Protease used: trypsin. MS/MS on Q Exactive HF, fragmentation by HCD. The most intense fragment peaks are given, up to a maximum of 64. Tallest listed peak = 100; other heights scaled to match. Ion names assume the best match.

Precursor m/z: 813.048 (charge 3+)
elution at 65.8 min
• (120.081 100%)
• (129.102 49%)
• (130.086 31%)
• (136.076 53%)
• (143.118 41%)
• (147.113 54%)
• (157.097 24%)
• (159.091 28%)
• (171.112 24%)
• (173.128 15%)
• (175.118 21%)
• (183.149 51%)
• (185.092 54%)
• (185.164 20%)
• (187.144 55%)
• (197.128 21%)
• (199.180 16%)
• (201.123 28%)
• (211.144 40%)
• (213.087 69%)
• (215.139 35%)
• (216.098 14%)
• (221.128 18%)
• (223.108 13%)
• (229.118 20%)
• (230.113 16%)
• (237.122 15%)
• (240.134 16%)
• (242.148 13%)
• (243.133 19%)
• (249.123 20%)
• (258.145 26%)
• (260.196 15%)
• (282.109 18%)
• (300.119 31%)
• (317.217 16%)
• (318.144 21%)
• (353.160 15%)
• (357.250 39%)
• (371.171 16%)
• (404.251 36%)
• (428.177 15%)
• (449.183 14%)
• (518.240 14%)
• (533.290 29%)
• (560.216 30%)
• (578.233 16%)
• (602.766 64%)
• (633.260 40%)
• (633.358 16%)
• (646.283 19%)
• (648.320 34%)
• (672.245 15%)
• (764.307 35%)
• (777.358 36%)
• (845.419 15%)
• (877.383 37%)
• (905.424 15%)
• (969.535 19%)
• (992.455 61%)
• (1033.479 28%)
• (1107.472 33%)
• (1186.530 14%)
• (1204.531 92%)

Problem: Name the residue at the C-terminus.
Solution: Residue: lysine (K).

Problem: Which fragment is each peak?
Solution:
m/z 147.113: y1
m/z 260.196: y2
m/z 317.217: y3
m/z 404.251: y4
m/z 533.290: y5
m/z 648.320: y6
m/z 777.358: y7
m/z 905.424: y8
m/z 992.455: y9
m/z 1107.472: y10
m/z 1204.531: y11
m/z 602.766: y11²⁺
m/z 646.283: y12²⁺
m/z 764.307: b6
m/z 877.383: b7
m/z 1033.479: b9
m/z 129.102: y1-H2O
m/z 130.086: y1-NH3
m/z 258.145: y5-H2O²⁺
m/z 1186.530: y11-H2O
m/z 143.118: GL-CO internal
m/z 157.097: VG internal
m/z 171.112: GL internal
m/z 173.128: LS-CO internal
m/z 185.092: PS internal
m/z 201.123: LS internal
m/z 213.087: PD internal
m/z 216.098: SQ internal
m/z 229.118: DI internal
m/z 282.109: SPD-H2O internal
m/z 300.119: SPD internal
m/z 353.160: PSW-H2O internal
m/z 371.171: PSW internal
m/z 428.177: PDSQ internal
m/z 449.183: WFD internal
m/z 518.240: PSWF internal
m/z 672.245: PDSQED internal
m/z 120.081: Imm-F
m/z 159.091: Imm-W

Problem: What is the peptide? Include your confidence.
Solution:
- MPSWFDIVGLSPDSQEDESGIK, probability 0.99

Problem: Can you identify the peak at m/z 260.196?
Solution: Assignment for m/z 260.196: y2, i.e. the last 2 residues (IK), charge 1+.

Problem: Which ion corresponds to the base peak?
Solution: The ion at m/z 120.081 is Imm-F, corresponding to the immonium ion of phenylalanine.

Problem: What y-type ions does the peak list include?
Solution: y1, y2, y3, y4, y5, y6, y7, y8, y9, y10, y11 and y12.

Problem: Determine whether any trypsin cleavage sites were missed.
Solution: No missed sites.